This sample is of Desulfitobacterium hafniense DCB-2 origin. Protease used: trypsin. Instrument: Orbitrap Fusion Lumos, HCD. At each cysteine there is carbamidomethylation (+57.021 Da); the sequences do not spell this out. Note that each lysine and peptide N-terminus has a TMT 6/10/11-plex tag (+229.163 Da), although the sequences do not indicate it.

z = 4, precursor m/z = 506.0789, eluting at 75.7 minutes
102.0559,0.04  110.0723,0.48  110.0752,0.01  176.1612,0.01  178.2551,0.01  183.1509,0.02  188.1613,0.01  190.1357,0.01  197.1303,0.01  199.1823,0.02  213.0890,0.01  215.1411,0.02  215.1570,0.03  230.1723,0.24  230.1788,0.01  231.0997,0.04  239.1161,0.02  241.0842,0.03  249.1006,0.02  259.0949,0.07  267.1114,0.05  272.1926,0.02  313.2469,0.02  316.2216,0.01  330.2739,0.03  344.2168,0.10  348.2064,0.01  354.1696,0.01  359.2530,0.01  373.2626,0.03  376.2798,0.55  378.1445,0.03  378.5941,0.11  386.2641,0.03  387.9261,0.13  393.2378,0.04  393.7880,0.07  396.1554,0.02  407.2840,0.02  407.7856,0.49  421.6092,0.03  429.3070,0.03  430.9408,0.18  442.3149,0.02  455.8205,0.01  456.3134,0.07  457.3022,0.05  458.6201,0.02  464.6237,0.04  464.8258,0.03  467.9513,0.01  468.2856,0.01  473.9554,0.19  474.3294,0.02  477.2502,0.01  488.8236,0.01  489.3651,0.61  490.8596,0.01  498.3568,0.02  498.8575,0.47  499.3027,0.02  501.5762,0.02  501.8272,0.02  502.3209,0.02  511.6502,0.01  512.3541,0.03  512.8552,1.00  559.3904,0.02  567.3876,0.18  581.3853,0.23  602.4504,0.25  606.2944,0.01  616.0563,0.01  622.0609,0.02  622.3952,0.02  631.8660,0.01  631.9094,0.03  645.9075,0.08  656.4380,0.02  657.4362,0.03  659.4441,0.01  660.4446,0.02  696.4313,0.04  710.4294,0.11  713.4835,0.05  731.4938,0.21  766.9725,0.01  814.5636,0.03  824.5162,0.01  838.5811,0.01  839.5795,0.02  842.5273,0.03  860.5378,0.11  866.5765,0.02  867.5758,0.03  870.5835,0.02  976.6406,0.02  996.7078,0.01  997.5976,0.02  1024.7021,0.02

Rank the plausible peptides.
NIKPLHEEIIK [99%]

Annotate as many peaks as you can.
376.2798 -> y1, 489.3651 -> y2, 602.4504 -> y3, 731.4938 -> y4, 860.5378 -> y5, 997.5976 -> y6, 499.3027 -> y6^2, 344.2168 -> b1, 457.3022 -> b2, 814.5636 -> b3, 407.7856 -> b3^2, 456.3134 -> b4^2, 1024.7021 -> b5, 512.8552 -> b5^2, 581.3853 -> b6^2, 387.9261 -> b6^3, 645.9075 -> b7^2, 430.9408 -> b7^3, 710.4294 -> b8^2, 473.9554 -> b8^3, 766.9725 -> b9^2, 511.6502 -> b9^3, 359.2530 -> y1-17, 713.4835 -> y4-18, 842.5273 -> y5-18, 316.2216 -> a1, 429.3070 -> a2, 996.7078 -> a5, 501.5762 -> prec-18^4, 501.8272 -> prec-17^4, 231.0997 -> internal EE-28, 239.1161 -> internal HE-28, 241.0842 -> internal EE-18, 249.1006 -> internal HE-18, 259.0949 -> internal EE, 267.1114 -> internal HE, 348.2064 -> internal PLH, 378.1445 -> internal HEE-18, 396.1554 -> internal HEE, 477.2502 -> internal PLHE, 606.2944 -> internal PLHEE, 102.0559 -> imm E, 110.0723 -> imm H, 230.1723 -> intact tag